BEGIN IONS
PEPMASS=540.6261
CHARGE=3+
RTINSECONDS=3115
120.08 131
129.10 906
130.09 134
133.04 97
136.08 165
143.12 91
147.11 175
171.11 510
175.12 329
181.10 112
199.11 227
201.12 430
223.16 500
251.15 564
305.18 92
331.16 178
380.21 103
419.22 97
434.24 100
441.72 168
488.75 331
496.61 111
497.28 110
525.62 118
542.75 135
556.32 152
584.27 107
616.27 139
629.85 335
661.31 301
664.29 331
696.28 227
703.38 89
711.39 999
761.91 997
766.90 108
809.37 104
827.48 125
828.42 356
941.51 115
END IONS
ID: PTYFQRPENALKR
Est. probability: 99%
Competing matches: none
Molecular formula: C73H114N22O20 | Calculated mass: 1618.8580 Da | Intensity explained: 39% | Bonds covered: 6 of 12 | Source protein: Eukaryotic translation initiation factor 3 subunit A (v1g190699, A7SK48) | Organism: Nematostella vectensis | Observed mass: 1618.856 Da
Assignments: y11 2+ (711.39), y12 2+ (761.91), a2 (171.11), y10 2+ (629.85), y1 (175.12), b2 (199.11), imm(Y) (136.08), y9 2+ (556.32), imm(F) (120.08), y7 (827.48), b2-H2O (181.10)

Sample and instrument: Taxon: Nematostella vectensis. The sample was digested using trypsin. Note that the data were acquired on Q Exactive with HCD fragmentation.